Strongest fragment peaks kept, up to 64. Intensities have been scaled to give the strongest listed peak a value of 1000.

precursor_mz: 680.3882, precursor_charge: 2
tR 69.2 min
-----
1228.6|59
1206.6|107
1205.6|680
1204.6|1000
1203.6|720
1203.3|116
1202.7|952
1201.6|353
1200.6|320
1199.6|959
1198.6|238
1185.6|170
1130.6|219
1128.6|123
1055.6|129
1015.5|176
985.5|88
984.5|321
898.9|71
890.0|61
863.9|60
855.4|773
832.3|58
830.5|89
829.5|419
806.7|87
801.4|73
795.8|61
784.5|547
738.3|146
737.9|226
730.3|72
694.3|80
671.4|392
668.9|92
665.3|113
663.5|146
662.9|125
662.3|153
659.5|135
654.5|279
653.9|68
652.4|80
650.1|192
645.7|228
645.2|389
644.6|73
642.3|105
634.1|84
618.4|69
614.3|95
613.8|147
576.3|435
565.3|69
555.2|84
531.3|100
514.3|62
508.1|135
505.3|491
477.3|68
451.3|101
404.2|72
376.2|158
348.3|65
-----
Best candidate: [TMTpro]-AEAPGVWLGR
Probability: 0.99
Close rivals: nothing close
Elemental formula: C56[13C]7H99N15[15N]2O16 | Mass error: -0.9 ppm | Intensity explained: 32% | Bonds covered: 8 of 9 | From protein: Polymerase nucleotidyl transferase domain-containing protein (KY5_1927c, A0A291Q626) | Position in protein: 157-166 | Species: Streptomyces formicae | Neutral mass: 1358.762 Da
Fragment assignments:
y8 855.4
y7 784.5
b2 505.3
b3 576.3
b6 829.5
precursor-H2O(2+) 671.4
y9 984.5
b7 1015.5
b9 1185.6
b1 376.2
b8 1128.6
y4 531.3
b6 13C 830.5
y9 13C 985.5
a6 801.4
b5 730.3
a2 477.3
a1 348.3
y4-NH3 514.3

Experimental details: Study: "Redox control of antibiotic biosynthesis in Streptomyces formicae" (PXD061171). Sampled organism(s): Streptomyces formicae. Recorded for this sample: material: whole-cell biomass; medium: SFM agar; time: 5 days growth. Digestion enzyme: trypsin. The spectra come from Orbitrap Eclipse, and fragmentation was by CID. The fragment scans are low resolution (about ±0.5 m/z).